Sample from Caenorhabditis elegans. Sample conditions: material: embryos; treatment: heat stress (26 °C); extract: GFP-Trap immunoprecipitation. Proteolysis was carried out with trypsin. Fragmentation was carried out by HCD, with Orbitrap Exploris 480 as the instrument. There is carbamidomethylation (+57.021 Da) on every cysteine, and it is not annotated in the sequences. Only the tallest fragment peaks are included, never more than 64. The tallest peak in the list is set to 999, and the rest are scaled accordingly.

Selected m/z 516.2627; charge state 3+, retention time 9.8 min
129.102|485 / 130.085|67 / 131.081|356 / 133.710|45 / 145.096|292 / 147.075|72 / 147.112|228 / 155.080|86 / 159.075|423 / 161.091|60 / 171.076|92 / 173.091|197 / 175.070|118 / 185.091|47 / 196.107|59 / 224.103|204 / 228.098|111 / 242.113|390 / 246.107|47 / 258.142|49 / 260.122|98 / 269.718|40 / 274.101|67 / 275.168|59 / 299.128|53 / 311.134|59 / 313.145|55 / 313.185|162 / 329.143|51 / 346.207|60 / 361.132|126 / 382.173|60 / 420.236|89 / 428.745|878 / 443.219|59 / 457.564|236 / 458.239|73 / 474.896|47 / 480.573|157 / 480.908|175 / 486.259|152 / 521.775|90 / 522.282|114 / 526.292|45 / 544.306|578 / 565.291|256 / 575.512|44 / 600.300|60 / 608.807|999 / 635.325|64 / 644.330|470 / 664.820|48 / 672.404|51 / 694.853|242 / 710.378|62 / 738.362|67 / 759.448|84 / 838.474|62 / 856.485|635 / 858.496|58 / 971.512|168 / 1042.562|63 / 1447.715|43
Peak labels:
m/z 608.807: y(12)++
m/z 428.745: y(8)++
m/z 856.485: y(8)+
m/z 544.306: y(5)+
m/z 129.102: y(1)-H2O+
m/z 644.330: y(13)++
m/z 159.075: b(2)+
m/z 242.113: b(3)-H2O+
m/z 131.081: a(2)+
m/z 145.096: TA-CO internal
m/z 565.291: y(11)++
m/z 694.853: y(14)++
m/z 147.112: y(1)+
m/z 173.091: TA internal
m/z 971.512: y(9)+
m/z 313.185: PSK internal
m/z 486.259: y(9)++
m/z 361.132: SSAD internal
m/z 175.070: SS internal
m/z 228.098: ASS-H2O internal
m/z 260.122: b(3)+
m/z 521.775: y(10)++
m/z 420.236: y(8)-NH3++
m/z 155.080: TA-H2O internal
m/z 147.075: SS-CO internal
m/z 130.085: y(1)-NH3+
m/z 738.362: y(15)++
m/z 274.101: SAD internal
m/z 635.325: y(13)-H2O++
m/z 1042.562: y(10)+
m/z 838.474: y(8)-H2O+
m/z 600.300: y(12)-NH3++
m/z 346.207: y(3)+
m/z 275.168: y(2)+
m/z 313.145: b(4)-H2O+
m/z 672.404: y(6)+
m/z 258.142: y(2)-NH3+
m/z 185.091: PS internal
m/z 246.107: ASS internal
m/z 526.292: y(5)-H2O+
Rank 1: ASTASSADPSKPTAQK
Assignment confidence: 99%
Other possibilities: -
Elemental formula: C63H107N19O26
Error: +1.8 ppm
Protein match: 26S proteasome regulatory subunit 8 (rpt-6, Q9XTT9)
Position in protein: 5-20
Species: Caenorhabditis elegans
Precursor neutral mass: 1545.766 Da